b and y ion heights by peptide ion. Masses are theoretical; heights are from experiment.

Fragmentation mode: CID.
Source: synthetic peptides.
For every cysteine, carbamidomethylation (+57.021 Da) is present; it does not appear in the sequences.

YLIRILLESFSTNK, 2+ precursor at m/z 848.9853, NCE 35
261.156:0.060 (y2)
277.155:0.030 (b2)
362.203:0.080 (y3)
390.239:0.030 (b3)
443.300:0.020 (b7²⁺)
449.235:0.180 (y4)
463.235:0.010 (y8²⁺)
507.821:0.010 (b8²⁺)
519.777:0.020 (y9²⁺)
546.340:0.160 (b4)
551.337:0.030 (b9²⁺)
576.319:0.020 (y10²⁺)
596.304:0.150 (y5)
624.871:0.010 (b10²⁺)
654.370:0.050 (y11²⁺)
659.424:0.150 (b5)
668.387:0.050 (b11²⁺)
683.336:0.520 (y6)
710.912:0.080 (y12²⁺)
718.911:0.080 (b12²⁺)
767.454:0.070 (y13²⁺)
772.508:0.510 (b6)
775.932:0.050 (b13²⁺)
812.378:0.360 (y7)
885.592:0.490 (b7)
925.463:0.250 (y8)
1014.635:1.000 (b8)
1038.547:0.150 (y9)
1101.667:0.320 (b9)
1151.631:0.130 (y10)
1248.735:0.510 (b10)
1307.732:0.080 (y11)
1335.767:0.290 (b11)
1420.816:0.040 (y12)
1436.815:0.270 (b12)
1533.900:0.020 (y13)
1550.858:0.200 (b13)

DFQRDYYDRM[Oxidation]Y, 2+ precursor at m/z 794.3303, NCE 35
485.218:0.294 (y3)
547.262:0.059 (b4)
630.276:0.177 (b9²⁺)
662.289:0.294 (b5)
663.283:0.059 (y9²⁺)
703.793:0.118 (b10²⁺)
736.817:1.000 (y10²⁺)
926.371:0.177 (y6)
988.416:0.118 (b7)
1103.443:0.588 (b8)

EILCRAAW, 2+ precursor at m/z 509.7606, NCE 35
205.097:1.000 (y1)
243.134:0.139 (b2)
276.134:0.250 (y2)
332.155:0.028 (y5²⁺)
347.171:0.069 (y3)
356.218:0.069 (b3)
372.197:0.014 (b6²⁺)
388.697:0.500 (y6²⁺)
407.716:0.083 (b7²⁺)
445.239:0.028 (y7²⁺)
503.272:0.278 (y4)
663.303:0.375 (y5)
672.350:0.028 (b5)
743.387:0.097 (b6)
776.387:0.347 (y6)
814.424:0.569 (b7)

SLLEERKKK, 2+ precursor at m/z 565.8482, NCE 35
201.123:0.070 (b2)
275.208:0.050 (y2)
314.207:0.040 (b3)
344.727:0.010 (y5²⁺)
403.303:0.020 (y3)
409.248:0.020 (y6²⁺)
443.250:0.030 (b4)
465.790:0.180 (y7²⁺)
492.795:1.000 (b8²⁺)
522.332:0.030 (y8²⁺)
559.404:0.100 (y4)
572.293:0.010 (b5)
688.446:0.090 (y5)
728.394:0.040 (b6)
817.489:0.100 (y6)
856.489:0.240 (b7)
930.573:0.090 (y7)
984.584:0.220 (b8)

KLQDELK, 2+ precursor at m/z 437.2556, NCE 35
147.113:0.154 (y1)
242.186:0.179 (b2)
243.140:0.077 (b4²⁺)
260.197:1.000 (y2)
370.245:0.077 (b3)
373.208:0.077 (y6²⁺)
389.239:0.436 (y3)
485.272:0.513 (b4)
504.266:0.103 (y4)
614.314:0.846 (b5)
632.325:0.385 (y5)
727.398:0.282 (b6)
745.409:0.744 (y6)

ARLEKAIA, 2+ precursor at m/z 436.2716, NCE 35
203.139:0.100 (y2)
228.146:0.020 (b2)
299.687:0.030 (b5²⁺)
322.703:0.010 (y6²⁺)
335.206:0.090 (b6²⁺)
341.230:0.020 (b3)
391.748:1.000 (b7²⁺)
400.753:0.140 (y7²⁺)
402.271:0.020 (y4)
470.272:0.130 (b4)
598.367:0.320 (b5)
644.398:0.010 (y6)
669.404:0.220 (b6)

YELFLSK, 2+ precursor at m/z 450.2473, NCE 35
147.113:0.020 (y1)
234.145:0.040 (y2)
247.652:0.020 (y4²⁺)
293.113:0.550 (b2)
347.229:0.040 (y3)
406.197:0.070 (b3)
494.297:0.170 (y4)
553.266:0.020 (b4)
607.381:1.000 (y5)
666.350:0.020 (b5)
736.424:0.120 (y6)

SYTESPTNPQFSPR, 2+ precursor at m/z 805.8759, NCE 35
251.103:0.010 (b2)
272.172:0.060 (y2)
352.150:0.030 (b3)
359.204:0.270 (y3)
481.193:0.030 (b4)
506.272:0.090 (y4)
522.267:0.060 (y9²⁺)
565.783:0.080 (y10²⁺)
568.225:0.120 (b5)
630.304:0.030 (y11²⁺)
634.331:0.020 (y5)
680.828:0.260 (y12²⁺)
731.383:0.890 (y6)
762.360:0.020 (y13²⁺)
766.325:0.030 (b7)
845.426:0.180 (y7)
880.368:0.280 (b8)
946.474:0.040 (y8)
977.421:0.020 (b9)
1043.527:1.000 (y9)
1105.480:0.040 (b10)
1130.559:0.360 (y10)
1252.548:0.230 (b11)
1259.601:0.070 (y11)
1339.580:0.110 (b12)
1360.649:0.020 (y12)

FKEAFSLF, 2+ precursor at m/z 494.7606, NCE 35
166.086:1.000 (y1)
279.170:0.175 (y2)
366.202:0.475 (y3)
412.221:0.150 (b7²⁺)
421.226:0.075 (y7²⁺)
476.250:0.500 (b4)
513.271:0.100 (y4)
584.308:0.050 (y5)
623.319:0.075 (b5)
710.351:0.050 (b6)
713.350:0.050 (y6)
823.435:0.350 (b7)

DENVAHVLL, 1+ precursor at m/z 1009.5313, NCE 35
458.188:0.010 (b4)
481.313:0.060 (y4)
529.225:0.030 (b5)
552.350:0.030 (y5)
666.284:0.350 (b6)
765.353:1.000 (b7)
878.437:0.600 (b8)
894.504:0.040 (y8)

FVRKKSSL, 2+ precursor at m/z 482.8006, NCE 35
219.134:0.146 (y2)
247.144:0.042 (b2)
306.166:0.021 (y3)
330.221:0.271 (b5²⁺)
359.732:0.062 (y6²⁺)
373.737:0.167 (b6²⁺)
403.245:0.167 (b3)
409.266:0.104 (y7²⁺)
417.253:1.000 (b7²⁺)
434.261:0.104 (y4)
531.340:0.104 (b4)
562.356:0.042 (y5)
659.435:0.271 (b5)
718.457:0.083 (y6)
746.467:0.042 (b6)
833.499:0.042 (b7)